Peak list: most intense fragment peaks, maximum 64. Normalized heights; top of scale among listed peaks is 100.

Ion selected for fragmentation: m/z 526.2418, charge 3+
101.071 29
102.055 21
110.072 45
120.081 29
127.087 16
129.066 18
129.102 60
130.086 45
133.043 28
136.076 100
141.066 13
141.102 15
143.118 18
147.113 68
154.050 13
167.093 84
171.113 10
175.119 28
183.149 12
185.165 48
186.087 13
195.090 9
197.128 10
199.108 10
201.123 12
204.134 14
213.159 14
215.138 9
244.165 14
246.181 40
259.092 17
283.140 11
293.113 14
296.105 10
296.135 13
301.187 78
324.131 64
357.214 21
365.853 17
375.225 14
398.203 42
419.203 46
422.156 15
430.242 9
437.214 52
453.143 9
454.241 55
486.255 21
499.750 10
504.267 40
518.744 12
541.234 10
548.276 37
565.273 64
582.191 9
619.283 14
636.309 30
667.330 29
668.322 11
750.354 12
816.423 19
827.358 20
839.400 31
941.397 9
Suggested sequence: [Carbamidomethyl]-HELQANC[Carbamidomethyl]YEEVK
Match confidence: 0.60
Alternative assignments: H[Carbamidomethyl]ELQANC[Carbamidomethyl]YEEVK (confidence 0.20); HE[Carbamidomethyl]LQANC[Carbamidomethyl]YEEVK (confidence 0.05)
These differ only in where the modification sits.
Observed mass: 1575.704 Da
Ions assigned (top candidate): imm. Y (136.076); a1 (167.093); y1 (147.113); b2 (324.131); b4 (565.273); y1-H2O (129.102); b3 (437.214); b3-H2O (419.203); imm. H (110.072); y1-NH3 (130.086); y2 (246.181); y4 (504.267); b5 (636.309); imm. Q (101.071); y5 (667.330); imm. C(cam) (133.043); y3-H2O (357.214); imm. E (102.055); y4-H2O (486.255); y6 (827.358); int EE (259.092); int YEE (422.156); y3 (375.225); b5-NH3 (619.283); int YE (293.113); int AN (186.087); a2 (296.135); b6 (750.354); b4(2+) (283.140); int C[Carbamidomethyl]YE (453.143); y7 (941.397); int C[Carbamidomethyl]YEE (582.191); b1 (195.090)

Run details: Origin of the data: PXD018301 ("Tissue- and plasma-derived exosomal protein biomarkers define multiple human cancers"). The study covers Homo sapiens and Mus musculus. Conditions of this sample: strain: 4T1 (breast cancer cell line); material: exosomes from cell culture supernatant; extract: sequential ultracentrifugation, tryptic digest. The proteins were cleaved with trypsin. The fragments were produced by HCD.